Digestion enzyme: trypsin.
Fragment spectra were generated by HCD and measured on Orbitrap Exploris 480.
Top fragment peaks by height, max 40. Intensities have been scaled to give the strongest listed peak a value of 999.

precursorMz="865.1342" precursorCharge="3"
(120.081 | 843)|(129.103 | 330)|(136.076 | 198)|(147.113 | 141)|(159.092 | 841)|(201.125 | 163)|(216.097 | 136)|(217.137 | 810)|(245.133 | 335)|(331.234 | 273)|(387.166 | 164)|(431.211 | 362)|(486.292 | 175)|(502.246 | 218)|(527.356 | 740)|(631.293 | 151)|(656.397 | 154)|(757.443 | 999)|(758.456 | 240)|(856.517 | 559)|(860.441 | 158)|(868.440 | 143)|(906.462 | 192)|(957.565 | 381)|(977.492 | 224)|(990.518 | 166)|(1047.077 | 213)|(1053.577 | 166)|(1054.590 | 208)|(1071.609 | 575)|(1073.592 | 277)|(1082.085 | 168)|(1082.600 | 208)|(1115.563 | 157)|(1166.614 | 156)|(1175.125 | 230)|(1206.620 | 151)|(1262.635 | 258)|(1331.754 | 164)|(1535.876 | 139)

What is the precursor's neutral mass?
First m/z − 1.00728, then × 3: 2592.381 Da.

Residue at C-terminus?
Lysine (K).

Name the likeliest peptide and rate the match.
MIWAEADKLGFFINTVTEPVLAK (prob. 99%)

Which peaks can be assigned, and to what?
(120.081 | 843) immonium F|(129.103 | 330) y1-H2O|(136.076 | 198) unassigned|(147.113 | 141) y1|(159.092 | 841) immonium W|(201.125 | 163) y2-NH3|(216.097 | 136) int. NT|(217.137 | 810) a2|(245.133 | 335) b2|(331.234 | 273) y3|(387.166 | 164) int. WAE|(431.211 | 362) b3|(486.292 | 175) unassigned|(502.246 | 218) b4|(527.356 | 740) y5|(631.293 | 151) b5|(656.397 | 154) y6|(757.443 | 999) y7|(758.456 | 240) unassigned|(856.517 | 559) y8|(860.441 | 158) b15-H2O 2+|(868.440 | 143) unassigned|(906.462 | 192) unassigned|(957.565 | 381) y9|(977.492 | 224) unassigned|(990.518 | 166) unassigned|(1047.077 | 213) unassigned|(1053.577 | 166) unassigned|(1054.590 | 208) y10-NH3|(1071.609 | 575) y10|(1073.592 | 277) y20-NH3 2+|(1082.085 | 168) y20 2+|(1082.600 | 208) unassigned|(1115.563 | 157) b10|(1166.614 | 156) y21-NH3 2+|(1175.125 | 230) y21 2+|(1206.620 | 151) unassigned|(1262.635 | 258) b11|(1331.754 | 164) y12|(1535.876 | 139) y14

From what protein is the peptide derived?
Peptidase M16 domain protein (Celly_2535, F0RIK8, Cellulophaga lytica), residues 136 to 158.

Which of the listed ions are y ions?
y1, y3, y5, y6, y7, y8, y9, y10, y12, y14, y20 and y21.

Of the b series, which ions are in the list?
b2, b3, b4, b5, b10 and b11.

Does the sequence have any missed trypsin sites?
The chain stayed uncut after K8, which makes 1.